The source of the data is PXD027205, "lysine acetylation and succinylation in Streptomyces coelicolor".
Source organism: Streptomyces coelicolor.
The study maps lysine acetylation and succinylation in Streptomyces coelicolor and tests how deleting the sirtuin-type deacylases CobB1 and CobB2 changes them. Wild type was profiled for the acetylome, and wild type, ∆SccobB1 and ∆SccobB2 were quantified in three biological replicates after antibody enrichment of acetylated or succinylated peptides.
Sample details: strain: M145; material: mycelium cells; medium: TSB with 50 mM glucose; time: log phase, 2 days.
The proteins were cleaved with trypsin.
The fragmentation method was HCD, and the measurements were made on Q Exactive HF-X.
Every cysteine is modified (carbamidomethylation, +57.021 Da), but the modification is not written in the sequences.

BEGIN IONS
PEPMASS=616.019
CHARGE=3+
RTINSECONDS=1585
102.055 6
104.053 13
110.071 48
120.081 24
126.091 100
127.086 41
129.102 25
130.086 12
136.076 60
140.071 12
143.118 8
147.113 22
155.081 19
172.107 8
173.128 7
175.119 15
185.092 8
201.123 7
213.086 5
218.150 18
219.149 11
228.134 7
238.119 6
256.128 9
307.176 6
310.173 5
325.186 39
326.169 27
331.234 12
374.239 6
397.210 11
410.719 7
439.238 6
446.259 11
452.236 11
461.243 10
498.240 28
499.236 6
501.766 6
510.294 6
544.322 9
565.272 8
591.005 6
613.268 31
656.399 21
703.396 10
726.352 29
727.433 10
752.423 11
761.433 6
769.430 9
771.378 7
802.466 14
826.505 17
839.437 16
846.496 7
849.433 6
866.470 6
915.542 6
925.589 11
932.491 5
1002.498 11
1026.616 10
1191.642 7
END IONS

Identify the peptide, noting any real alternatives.
1. GPK[Acetyl]GSLTHTVVAPIDIAK - 0.99

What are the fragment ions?
Imm-H = 110.071 | Imm-K(ac)-NH3 = 126.091 | a2 = 127.086 | y1-H2O = 129.102 | y1-NH3 = 130.086 | Imm-K(ac) = 143.118 | y1 = 147.113 | b2 = 155.081 | y2-NH3 = 201.123 | y2 = 218.150 | b3-H2O = 307.176 | b3 = 325.186 | internal PID = 326.169 | y3 = 331.234 | internal APID = 397.210 | b8 2+ = 410.719 | y4 = 446.259 | b9-H2O 2+ = 452.236 | b9 2+ = 461.243 | b10-H2O 2+ = 501.766 | internal PIDIA = 510.294 | y6 = 656.399 | y7 = 727.433 | y15-H2O 2+ = 752.423 | y15 2+ = 761.433 | y8 = 826.505 | y10 = 1026.616

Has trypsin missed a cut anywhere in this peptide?
Zero.

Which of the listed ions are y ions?
y1, y2, y3, y4, y6, y7, y8, y10 and y15.

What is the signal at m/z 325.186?
m/z 325.186 is due to b3, that is, the first 3 residues (GPK), charge 1+.

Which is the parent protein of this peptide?
Large ribosomal subunit protein uL6 (rplF, P46786), residues 28 to 45.